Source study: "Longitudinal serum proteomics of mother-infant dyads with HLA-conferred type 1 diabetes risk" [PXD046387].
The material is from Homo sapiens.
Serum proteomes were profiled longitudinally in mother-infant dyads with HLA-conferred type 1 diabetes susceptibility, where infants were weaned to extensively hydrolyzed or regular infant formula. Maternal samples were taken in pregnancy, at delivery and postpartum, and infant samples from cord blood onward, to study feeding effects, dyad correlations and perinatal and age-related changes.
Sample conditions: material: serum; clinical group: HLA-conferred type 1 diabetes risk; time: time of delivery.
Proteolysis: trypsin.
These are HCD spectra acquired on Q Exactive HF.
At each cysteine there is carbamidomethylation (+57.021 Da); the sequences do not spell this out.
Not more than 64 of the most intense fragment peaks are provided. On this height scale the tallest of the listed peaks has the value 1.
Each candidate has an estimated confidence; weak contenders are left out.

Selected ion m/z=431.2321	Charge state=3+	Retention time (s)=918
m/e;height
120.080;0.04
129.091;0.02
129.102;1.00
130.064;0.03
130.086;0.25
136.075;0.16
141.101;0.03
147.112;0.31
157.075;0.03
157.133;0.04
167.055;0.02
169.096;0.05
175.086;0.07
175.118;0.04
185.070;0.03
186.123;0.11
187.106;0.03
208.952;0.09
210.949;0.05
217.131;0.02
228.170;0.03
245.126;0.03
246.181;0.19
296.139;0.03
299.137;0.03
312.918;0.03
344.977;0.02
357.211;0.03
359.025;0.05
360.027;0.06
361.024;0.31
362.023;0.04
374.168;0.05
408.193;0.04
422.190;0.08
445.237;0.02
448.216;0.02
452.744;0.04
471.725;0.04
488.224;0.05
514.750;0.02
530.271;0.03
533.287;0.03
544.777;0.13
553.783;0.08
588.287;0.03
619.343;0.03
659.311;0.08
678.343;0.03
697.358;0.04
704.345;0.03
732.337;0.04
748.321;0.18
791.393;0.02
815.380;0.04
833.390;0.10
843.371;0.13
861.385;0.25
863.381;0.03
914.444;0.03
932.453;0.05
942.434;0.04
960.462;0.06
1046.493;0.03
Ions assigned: 129.102 is y1-H2O | 147.112 is y1 | 130.086 is y1-NH3 | 246.181 is y2 | 544.777 is y8-H2O^2 | 186.123 is b2 | 553.783 is y8^2 | 488.224 is internal W[+15.9949]ER | 169.096 is b2-NH3 | 374.168 is internal PFE | 452.744 is y7^2 | 120.080 is F immonium | 1046.493 is b8 | 619.343 is y5 | 530.271 is internal ERPF | 228.170 is y2-H2O | 357.211 is y3-H2O | 514.750 is b8-H2O^2
Candidate sequences:
#1 GKW[+15.9949]ERPFEVK: 90%
Modifications: oxidation on W3; Mass error: +1.9 ppm; Share of listed intensity explained: 48%; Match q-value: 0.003; Protein's organism: Homo sapiens; Residues the ladder does not order: G1-K2, E4-R5, P6-E8